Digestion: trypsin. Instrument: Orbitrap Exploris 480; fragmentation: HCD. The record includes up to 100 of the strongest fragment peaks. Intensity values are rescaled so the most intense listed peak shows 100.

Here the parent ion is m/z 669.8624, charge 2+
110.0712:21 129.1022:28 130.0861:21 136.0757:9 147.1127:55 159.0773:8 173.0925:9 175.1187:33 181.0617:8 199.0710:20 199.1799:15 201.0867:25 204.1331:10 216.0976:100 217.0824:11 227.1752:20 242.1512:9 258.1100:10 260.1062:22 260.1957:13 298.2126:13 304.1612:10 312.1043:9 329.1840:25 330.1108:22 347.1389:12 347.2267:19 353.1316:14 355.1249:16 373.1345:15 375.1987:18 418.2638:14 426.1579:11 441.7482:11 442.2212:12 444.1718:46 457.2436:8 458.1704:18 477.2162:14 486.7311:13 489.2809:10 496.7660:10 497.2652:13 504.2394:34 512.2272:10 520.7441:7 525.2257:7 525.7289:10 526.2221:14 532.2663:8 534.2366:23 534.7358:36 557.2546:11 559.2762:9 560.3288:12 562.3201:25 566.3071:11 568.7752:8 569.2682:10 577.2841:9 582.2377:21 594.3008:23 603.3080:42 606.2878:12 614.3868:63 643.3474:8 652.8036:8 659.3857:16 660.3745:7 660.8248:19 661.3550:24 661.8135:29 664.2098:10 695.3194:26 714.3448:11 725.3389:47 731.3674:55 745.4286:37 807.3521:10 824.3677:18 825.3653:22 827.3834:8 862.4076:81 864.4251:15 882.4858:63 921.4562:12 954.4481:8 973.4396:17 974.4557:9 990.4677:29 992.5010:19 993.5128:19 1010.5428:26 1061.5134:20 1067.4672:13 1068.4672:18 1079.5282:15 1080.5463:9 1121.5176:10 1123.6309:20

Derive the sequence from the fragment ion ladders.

Precursor m/z = 669.8624, charge = 2+, neutral mass = 1337.710 Da.

The y series is read from the C-terminus and starts from water plus a proton (19.018):
y1 147.1127: +128.0949 = K
y2 260.1957: +113.0830 = L/I
y3 347.2267: +87.0310 = S
y4 418.2638: +71.0371 = A
y6 614.3868: +196.1230 = a gap (could be P + V, in either order)
y7 745.4286: +131.0418 = M
y8 882.4858: +137.0572 = H
y9 1010.5428: +128.0570 = Q
y10 1123.6309: +113.0881 = L/I
The gap from the last y ion to the whole peptide (MH+) is 215.09, which corresponds to a gap (could be N + T, or Q + S, in either order)

Here is the b series, read from the N-terminus and starting from a proton (1.007):
b2 216.0976: +215.0903 = a gap (could be N + T, or Q + S, in either order)
b3 329.1840: +113.0864 = L/I
b4 457.2436: +128.0596 = Q
b5 594.3008: +137.0572 = H
b6 725.3389: +131.0381 = M
b8 921.4562: +196.1173 = a gap (could be P + V, in either order)
b9 992.5010: +71.0448 = A
b10 1079.5282: +87.0272 = S
Between the last b ion and the whole peptide (MH+ - H2O): 241.18 = a gap (could be K + L/I, in either order)

Partial sequence: [215.0903 Da]LQHM[196.1173 Da]ASLK. Any L could be I.

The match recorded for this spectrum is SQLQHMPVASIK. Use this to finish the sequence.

Gap 215.0903 -> SQ (215.091)
Gap 196.1173 -> PV (196.121)
The whole peptide comes to 1337.713 Da, against 1337.710 measured.

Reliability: 0.99
Assignments: y1 +K at 147.1127 | y2 +I at 260.1957 | y3 +S at 347.2267 | y4 +A at 418.2638 | y6 +PV at 614.3868 | y7 +M at 745.4286 | y8 +H at 882.4858 | y8^2 at 441.7482 | y9 +Q at 1010.5428 | y10 +L at 1123.6309 | y10^2 at 562.3201 | b2 +SQ at 216.0976 | b3 +L at 329.1840 | b4 +Q at 457.2436 | b5 +H at 594.3008 | b6 +M at 725.3389 | b8 +PV at 921.4562 | b9 +A at 992.5010 | b10 +S at 1079.5282 | y1-H2O at 129.1022 | y1-NH3 at 130.0861 | y9-NH3 at 993.5128 | y9-H2O^2 at 496.7660 | y9-NH3^2 at 497.2652 | b2-NH3 at 199.0710 | b5-NH3 at 577.2841 | b10-H2O at 1061.5134 | a5 at 566.3071 | precursor-NH3^2 at 661.3550 | imm H at 110.0712
Further peaks fit a co-eluting peptide: ESMQMQVEAER/2 at m/z 669.30, with y1 at 175.1187 | b2 at 217.0824 | y2 at 304.1612 | y3 at 375.1987 | y4 at 504.2394 | y5 at 603.3080 | y6 at 731.3674 | y7 at 862.4076 | y8 at 990.4677